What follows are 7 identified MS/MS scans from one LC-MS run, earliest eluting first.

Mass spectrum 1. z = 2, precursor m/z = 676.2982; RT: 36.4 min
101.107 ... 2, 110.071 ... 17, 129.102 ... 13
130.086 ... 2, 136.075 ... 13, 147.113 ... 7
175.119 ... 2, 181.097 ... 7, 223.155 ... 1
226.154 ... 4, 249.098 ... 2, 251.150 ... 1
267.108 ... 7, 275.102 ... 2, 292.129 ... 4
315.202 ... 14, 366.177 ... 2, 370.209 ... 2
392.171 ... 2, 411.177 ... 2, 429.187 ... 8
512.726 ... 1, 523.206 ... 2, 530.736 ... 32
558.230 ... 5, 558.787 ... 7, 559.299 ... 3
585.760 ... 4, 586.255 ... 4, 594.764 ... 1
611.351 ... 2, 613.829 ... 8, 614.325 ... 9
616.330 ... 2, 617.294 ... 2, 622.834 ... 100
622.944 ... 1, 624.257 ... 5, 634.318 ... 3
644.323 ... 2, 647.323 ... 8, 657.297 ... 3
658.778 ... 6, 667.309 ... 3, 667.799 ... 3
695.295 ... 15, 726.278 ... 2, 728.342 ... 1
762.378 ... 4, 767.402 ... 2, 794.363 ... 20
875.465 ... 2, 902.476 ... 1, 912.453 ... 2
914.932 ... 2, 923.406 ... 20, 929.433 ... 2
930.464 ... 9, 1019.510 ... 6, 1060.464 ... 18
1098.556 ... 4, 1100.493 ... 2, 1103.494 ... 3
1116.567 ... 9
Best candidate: YQHEVATMGC[Carbamidomethyl]R
Probability: 99%
Molecular formula: C55H86N18O18S2; Backbone bonds with an ion: 9 of 10; Measured neutral mass: 1350.582 Da
Annotated peaks: [(110.071, "immonium H"), (136.075, "immonium Y"), (175.119, "y1"), (249.098, "internal-HE-H2O"), (267.108, "internal-HE"), (275.102, "b2-NH3"), (292.129, "b2"), (366.177, "internal-HEV"), (392.171, "y3"), (411.177, "b3-H2O"), (429.187, "b3"), (523.206, "y4"), (530.736, "y9(2+)"), (558.230, "b4"), (585.760, "y10-H2O(2+)"), (586.255, "y10-NH3(2+)"), (594.764, "y10(2+)"), (624.257, "y5"), (657.297, "b5"), (695.295, "y6"), (728.342, "b6"), (794.363, "y7"), (923.406, "y8"), (1060.464, "y9")]

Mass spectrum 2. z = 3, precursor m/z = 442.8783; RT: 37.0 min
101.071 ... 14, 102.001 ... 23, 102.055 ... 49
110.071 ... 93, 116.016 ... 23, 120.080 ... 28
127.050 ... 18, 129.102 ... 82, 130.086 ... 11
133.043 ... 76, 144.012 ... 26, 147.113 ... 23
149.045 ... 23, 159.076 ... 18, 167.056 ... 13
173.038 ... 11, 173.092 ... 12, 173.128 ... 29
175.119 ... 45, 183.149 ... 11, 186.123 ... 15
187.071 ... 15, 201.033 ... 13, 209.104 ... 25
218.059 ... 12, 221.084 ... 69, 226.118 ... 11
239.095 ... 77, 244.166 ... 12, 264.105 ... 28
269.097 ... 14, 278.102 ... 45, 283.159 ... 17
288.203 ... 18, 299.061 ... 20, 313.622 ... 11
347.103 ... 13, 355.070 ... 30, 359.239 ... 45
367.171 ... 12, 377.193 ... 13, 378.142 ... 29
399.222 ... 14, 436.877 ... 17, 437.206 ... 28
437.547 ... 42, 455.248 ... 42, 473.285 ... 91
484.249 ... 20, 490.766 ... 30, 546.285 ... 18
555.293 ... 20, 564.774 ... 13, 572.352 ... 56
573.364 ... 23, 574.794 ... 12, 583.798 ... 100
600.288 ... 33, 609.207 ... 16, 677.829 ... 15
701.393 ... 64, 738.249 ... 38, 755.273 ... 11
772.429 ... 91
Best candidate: C[Carbamidomethyl]GEAHAEVNAIR
Probability: 99%
Molecular formula: C53H87N19O19S; Backbone bonds with an ion: 11 of 11; Measured neutral mass: 1325.613 Da
Annotated peaks: [(102.055, "immonium E"), (110.071, "immonium H"), (133.043, "a1"), (159.076, "internal-GE-CO"), (175.119, "y1"), (187.071, "internal-GE"), (209.104, "internal-AH"), (218.059, "b2"), (269.097, "b5-H2O(2+)"), (278.102, "b5(2+)"), (288.203, "y2"), (313.622, "b6(2+)"), (347.103, "b3"), (359.239, "y3"), (378.142, "b7(2+)"), (436.877, "p-H2O(3+)"), (437.206, "p-NH3(3+)"), (455.248, "y8(2+)"), (473.285, "y4"), (490.766, "y9(2+)"), (546.285, "y10-H2O(2+)"), (555.293, "y10(2+)"), (572.352, "y5"), (574.794, "y11-H2O(2+)"), (583.798, "y11(2+)"), (701.393, "y6"), (755.273, "b7"), (772.429, "y7")]

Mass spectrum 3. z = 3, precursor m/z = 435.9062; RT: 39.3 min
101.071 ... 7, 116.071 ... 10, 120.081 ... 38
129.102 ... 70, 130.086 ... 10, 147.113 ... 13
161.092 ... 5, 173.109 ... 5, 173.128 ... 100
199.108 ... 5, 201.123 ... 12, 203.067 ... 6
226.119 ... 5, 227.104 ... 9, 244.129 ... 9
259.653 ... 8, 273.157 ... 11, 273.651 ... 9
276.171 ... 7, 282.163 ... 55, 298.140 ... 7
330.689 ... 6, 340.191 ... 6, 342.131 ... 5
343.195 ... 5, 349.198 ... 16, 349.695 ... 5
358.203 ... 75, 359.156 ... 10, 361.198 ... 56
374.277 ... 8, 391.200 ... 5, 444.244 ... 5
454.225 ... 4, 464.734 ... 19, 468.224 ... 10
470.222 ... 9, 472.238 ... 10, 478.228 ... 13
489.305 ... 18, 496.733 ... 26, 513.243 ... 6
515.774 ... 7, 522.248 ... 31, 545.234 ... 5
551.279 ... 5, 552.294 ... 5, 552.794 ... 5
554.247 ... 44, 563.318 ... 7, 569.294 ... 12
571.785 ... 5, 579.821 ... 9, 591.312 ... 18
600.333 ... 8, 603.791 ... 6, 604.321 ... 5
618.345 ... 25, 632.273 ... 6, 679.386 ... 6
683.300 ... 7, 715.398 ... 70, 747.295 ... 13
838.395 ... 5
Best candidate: FKDSLPEDKVK
Probability: 99%
Molecular formula: C59H96N14O19; Backbone bonds with an ion: 9 of 10; Measured neutral mass: 1304.697 Da
Annotated peaks: [(120.081, "immonium F"), (129.102, "y1-H2O"), (130.086, "y1-NH3"), (147.113, "y1"), (276.171, "b2"), (342.131, "internal-PED"), (343.195, "internal-DKV"), (349.198, "y6-H2O(2+)"), (358.203, "y6(2+)"), (374.277, "y3"), (391.200, "b3"), (444.244, "internal-KDSL"), (470.222, "internal-PEDK"), (472.238, "internal-EDKV"), (478.228, "b4"), (489.305, "y4"), (515.774, "y9(2+)"), (563.318, "a5"), (569.294, "internal-PEDKV"), (571.785, "b10-NH3(2+)"), (579.821, "y10(2+)"), (591.312, "b5"), (600.333, "y5-H2O"), (618.345, "y5"), (715.398, "y6")]

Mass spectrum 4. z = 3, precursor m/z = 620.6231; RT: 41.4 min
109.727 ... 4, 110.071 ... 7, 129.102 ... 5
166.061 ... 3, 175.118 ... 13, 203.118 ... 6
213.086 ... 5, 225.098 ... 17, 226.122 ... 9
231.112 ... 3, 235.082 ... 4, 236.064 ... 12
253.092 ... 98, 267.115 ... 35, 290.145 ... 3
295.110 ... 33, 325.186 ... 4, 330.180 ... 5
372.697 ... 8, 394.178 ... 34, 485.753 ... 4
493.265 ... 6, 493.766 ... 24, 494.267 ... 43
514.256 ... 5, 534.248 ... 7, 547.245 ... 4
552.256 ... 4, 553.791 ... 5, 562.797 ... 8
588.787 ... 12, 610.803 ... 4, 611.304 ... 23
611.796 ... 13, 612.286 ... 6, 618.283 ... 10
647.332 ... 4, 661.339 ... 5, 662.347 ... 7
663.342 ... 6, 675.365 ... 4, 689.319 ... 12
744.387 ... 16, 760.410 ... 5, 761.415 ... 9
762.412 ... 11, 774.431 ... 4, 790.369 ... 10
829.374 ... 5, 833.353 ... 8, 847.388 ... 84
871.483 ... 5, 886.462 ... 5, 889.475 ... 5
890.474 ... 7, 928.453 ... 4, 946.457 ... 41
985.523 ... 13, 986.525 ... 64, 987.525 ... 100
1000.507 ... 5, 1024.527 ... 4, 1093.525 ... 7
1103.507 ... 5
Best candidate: KEETSEEPDAPIETER
Probability: 90%
Molecular formula: C76H122N20O34; Backbone bonds with an ion: 5 of 15; Measured neutral mass: 1858.847 Da
Annotated peaks: [(175.118, "y1"), (372.697, "y6(2+)"), (514.256, "y9(2+)"), (534.248, "y4"), (647.332, "y5"), (744.387, "y6"), (833.353, "b7")]
Probably mixed in: M[Oxidation]FVGTAAQEDR/2 at m/z 620.78, with y2 290.145, b2 295.110, b3 394.178, y4 547.245, y5 618.283, y6 689.319, y7 790.369, y8 847.388, y9 946.457, y10 1093.525

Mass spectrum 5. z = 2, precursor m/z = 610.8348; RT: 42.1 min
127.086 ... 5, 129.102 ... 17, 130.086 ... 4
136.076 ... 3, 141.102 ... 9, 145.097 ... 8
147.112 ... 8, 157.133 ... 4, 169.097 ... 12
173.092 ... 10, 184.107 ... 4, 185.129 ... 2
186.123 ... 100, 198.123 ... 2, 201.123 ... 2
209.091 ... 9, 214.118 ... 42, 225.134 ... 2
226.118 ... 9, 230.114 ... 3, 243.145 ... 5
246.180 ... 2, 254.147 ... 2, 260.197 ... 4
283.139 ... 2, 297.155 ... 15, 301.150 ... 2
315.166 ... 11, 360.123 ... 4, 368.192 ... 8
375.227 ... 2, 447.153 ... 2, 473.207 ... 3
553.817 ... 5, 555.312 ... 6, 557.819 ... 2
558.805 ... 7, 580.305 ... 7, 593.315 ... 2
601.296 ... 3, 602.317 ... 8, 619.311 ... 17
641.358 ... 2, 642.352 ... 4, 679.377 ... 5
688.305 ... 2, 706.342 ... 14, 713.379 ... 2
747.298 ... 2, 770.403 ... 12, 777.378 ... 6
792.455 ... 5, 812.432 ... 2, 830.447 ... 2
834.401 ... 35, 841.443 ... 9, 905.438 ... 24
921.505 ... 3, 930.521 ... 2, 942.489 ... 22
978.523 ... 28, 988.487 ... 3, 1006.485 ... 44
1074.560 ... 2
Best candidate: NKGELVGNYVK
Probability: 99%
Molecular formula: C54H89N15O17; Backbone bonds with an ion: 9 of 10; Measured neutral mass: 1219.655 Da
Annotated peaks: [(129.102, "y1-H2O"), (130.086, "y1-NH3"), (136.076, "immonium Y"), (147.112, "y1"), (225.134, "b2-H2O"), (226.118, "b2-NH3"), (243.145, "b2"), (246.180, "y2"), (283.139, "b3-NH3"), (553.817, "y10(2+)"), (580.305, "y5"), (602.317, "p-NH3(2+)"), (641.358, "b6"), (679.377, "y6"), (792.455, "y7"), (812.432, "b8"), (921.505, "y8"), (978.523, "y9"), (1074.560, "b10")]
Probably mixed in: NVTAGASPM[Oxidation]DIK/2 at m/z 610.30, with b2 214.118, y2 260.197, b3 315.166, b7 601.296, y5 619.311, y6 706.342, y7 777.378, y8 834.401, y9 905.438, y10 1006.485

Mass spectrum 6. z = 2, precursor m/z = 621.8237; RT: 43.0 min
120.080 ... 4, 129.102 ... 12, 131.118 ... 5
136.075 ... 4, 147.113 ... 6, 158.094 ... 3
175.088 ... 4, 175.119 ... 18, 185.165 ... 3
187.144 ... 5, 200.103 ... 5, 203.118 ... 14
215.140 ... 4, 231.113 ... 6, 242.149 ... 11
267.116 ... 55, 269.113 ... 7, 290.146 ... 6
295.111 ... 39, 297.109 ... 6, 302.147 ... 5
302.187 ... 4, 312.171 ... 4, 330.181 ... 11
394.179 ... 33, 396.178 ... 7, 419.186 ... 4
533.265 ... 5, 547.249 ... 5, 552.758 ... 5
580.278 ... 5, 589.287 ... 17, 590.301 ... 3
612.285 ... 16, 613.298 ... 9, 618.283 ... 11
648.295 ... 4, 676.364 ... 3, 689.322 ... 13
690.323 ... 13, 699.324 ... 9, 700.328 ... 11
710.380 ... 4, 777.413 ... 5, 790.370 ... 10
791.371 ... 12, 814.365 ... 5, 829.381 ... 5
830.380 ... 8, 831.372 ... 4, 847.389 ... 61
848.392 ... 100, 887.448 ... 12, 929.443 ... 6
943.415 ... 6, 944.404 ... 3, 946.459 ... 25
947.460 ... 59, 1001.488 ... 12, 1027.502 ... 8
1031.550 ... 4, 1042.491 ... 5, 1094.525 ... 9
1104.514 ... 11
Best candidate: RLPLDDEGTAR
Probability: 90%
Molecular formula: C51H87N17O19; Backbone bonds with an ion: 3 of 10; Measured neutral mass: 1241.633 Da
Annotated peaks: [(158.094, "y1-NH3"), (175.119, "y1"), (330.181, "y3-NH3"), (533.265, "y5"), (648.295, "y6"), (710.380, "b6")]
Probably mixed in: M[Oxidation]FVGTAAQEDR/2 at m/z 620.78, with y2 290.146, b2 295.111, b3 394.179, y3 419.186, y4 547.249, y5 618.283, y6 689.322, y7 790.370, y8 847.389, y9 946.459

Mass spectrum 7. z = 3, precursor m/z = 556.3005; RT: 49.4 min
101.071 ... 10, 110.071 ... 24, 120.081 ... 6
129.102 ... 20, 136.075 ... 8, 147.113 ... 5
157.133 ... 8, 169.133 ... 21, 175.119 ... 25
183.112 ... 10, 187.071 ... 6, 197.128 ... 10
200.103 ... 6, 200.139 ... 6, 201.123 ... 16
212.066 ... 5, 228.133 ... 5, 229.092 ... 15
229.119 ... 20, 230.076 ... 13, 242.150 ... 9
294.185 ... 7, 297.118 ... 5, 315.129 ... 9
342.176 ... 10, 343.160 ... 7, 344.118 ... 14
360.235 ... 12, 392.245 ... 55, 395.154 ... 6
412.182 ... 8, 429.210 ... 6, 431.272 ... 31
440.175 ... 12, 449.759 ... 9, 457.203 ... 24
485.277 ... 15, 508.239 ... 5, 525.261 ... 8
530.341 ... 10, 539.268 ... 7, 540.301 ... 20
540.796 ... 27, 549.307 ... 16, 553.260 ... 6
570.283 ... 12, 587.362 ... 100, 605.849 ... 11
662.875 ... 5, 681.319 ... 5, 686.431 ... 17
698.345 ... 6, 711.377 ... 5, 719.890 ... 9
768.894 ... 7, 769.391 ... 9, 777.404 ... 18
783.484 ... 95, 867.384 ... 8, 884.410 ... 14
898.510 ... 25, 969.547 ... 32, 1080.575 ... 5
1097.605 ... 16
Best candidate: IDNNLQADPVGVAGKR
Probability: 99%
Molecular formula: C70H119N23O24; Backbone bonds with an ion: 14 of 15; Measured neutral mass: 1665.880 Da
Annotated peaks: [(101.071, "immonium Q"), (169.133, "internal-PV-CO"), (175.119, "y1"), (187.071, "internal-AD"), (197.128, "internal-PV"), (200.103, "internal-QA"), (200.139, "internal-NL-CO"), (201.123, "a2"), (228.133, "internal-NL"), (229.092, "internal-NN"), (229.119, "b2"), (230.076, "internal-DN"), (242.150, "internal-LQ"), (294.185, "y6(2+)"), (315.129, "internal-QAD"), (342.176, "internal-NNL"), (343.160, "b3"), (344.118, "internal-DNN"), (360.235, "y3"), (392.245, "y8(2+)"), (412.182, "internal-QADP"), (429.210, "a4"), (431.272, "y4"), (440.175, "b4-NH3"), (449.759, "y9(2+)"), (457.203, "b4"), (485.277, "y10(2+)"), (530.341, "y5"), (540.301, "y11-H2O(2+)"), (540.796, "y11-NH3(2+)"), (549.307, "y11(2+)"), (553.260, "b5-NH3"), (570.283, "b5"), (587.362, "y6"), (605.849, "y12(2+)"), (662.875, "y13(2+)"), (681.319, "b6-NH3"), (686.431, "y7"), (698.345, "b6"), (711.377, "y14-NH3(2+)"), (719.890, "y14(2+)"), (768.894, "y15-NH3(2+)"), (769.391, "b7"), (777.404, "y15(2+)"), (783.484, "y8"), (867.384, "b8-NH3"), (884.410, "b8"), (898.510, "y9"), (969.547, "y10"), (1080.575, "y11-NH3"), (1097.605, "y11")]

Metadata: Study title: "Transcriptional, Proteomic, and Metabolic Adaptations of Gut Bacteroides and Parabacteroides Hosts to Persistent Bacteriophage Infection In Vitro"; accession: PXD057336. The peptides come from proteins digested with trypsin. The peptide ions were fragmented by HCD; the mass spectrometer was Orbitrap Exploris 480.